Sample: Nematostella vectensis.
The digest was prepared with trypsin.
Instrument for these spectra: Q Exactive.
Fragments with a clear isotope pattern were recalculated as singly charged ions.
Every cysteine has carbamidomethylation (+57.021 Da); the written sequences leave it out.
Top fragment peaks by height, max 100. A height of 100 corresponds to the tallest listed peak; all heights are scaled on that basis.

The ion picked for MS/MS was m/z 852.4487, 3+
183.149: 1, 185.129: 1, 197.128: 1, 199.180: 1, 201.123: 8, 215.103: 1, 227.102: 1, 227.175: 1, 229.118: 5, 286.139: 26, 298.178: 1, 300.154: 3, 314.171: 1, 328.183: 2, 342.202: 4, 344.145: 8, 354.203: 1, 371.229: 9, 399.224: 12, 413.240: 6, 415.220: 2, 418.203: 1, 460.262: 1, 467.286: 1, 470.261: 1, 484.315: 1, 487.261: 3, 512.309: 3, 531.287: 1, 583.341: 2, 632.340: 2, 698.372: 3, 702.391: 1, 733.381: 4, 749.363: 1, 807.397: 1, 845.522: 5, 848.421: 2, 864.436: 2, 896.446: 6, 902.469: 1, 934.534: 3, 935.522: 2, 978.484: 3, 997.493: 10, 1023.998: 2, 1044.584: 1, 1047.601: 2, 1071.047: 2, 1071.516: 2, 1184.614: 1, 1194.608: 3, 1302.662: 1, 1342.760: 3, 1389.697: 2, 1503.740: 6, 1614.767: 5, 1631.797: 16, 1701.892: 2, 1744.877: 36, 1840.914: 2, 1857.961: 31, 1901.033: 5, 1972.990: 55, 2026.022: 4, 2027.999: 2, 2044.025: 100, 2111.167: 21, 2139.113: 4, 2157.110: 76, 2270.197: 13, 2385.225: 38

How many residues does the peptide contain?
Its length is 23 residues.

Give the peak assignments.
185.13 int. LA, 199.18 int. IL-CO, 201.12 int. DI-CO, 215.10 int. VD, 227.18 int. IL, 229.12 int. DI, 286.14 b3, 300.15 int. LAD, 314.17 int. AEI, 342.20 int. DIL, 371.23 a4, 399.22 b4, 413.24 int. DILA, 460.26 y3, 470.26 int. DIIQ, 484.32 a5, 512.31 b5, 583.34 b6, 698.37 b7, 702.39 y5, 807.40 y14-H2O²⁺, 864.44 y15-NH3²⁺, 902.47 y7, 978.48 y17-NH3²⁺, 1302.66 y11, 1389.70 y12, 1503.74 y13, 1614.77 y14-NH3, 1631.80 y14, 1744.88 y15, 1857.96 y16, 1972.99 y17, 2026.02 y18-H2O, 2044.03 y18, 2139.11 y19-H2O, 2157.11 y19, 2270.20 y20, 2385.23 y21

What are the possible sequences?
AVDILADIIQNSTLGEAEIERER
Posterior probability: 0.99

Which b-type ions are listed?
b3, b4, b5, b6 and b7.

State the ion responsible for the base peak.
The ion observed at m/z 2044.025 is y18. It represents the last 18 residues (ADIIQNSTLGEAEIERER), charge 1+.